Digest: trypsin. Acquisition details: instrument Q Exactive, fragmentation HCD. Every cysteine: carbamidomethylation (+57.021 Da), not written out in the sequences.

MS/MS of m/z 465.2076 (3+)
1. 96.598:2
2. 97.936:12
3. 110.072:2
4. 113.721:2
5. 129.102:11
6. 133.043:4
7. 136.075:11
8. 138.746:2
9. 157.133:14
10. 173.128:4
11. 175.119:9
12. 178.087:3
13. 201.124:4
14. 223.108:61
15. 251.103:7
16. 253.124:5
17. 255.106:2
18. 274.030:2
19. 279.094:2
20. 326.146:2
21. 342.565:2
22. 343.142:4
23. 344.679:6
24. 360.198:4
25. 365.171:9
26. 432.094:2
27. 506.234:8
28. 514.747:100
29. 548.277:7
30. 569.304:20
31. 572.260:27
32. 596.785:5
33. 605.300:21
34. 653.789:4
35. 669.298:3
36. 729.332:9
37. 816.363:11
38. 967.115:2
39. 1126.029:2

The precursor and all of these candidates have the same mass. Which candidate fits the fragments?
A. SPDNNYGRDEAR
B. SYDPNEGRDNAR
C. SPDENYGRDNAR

Option B, SYDPNEGRDNAR.

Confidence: almost certain
Annotated peaks: 136.075 (immonium Y); 175.119 (y1); 223.108 (a2); 251.103 (b2); 344.679 (y6++); 360.198 (y3); 506.234 (y9-NH3++); 514.747 (y9++); 572.260 (y10++); 653.789 (y11++); 669.298 (int. PNEGRD)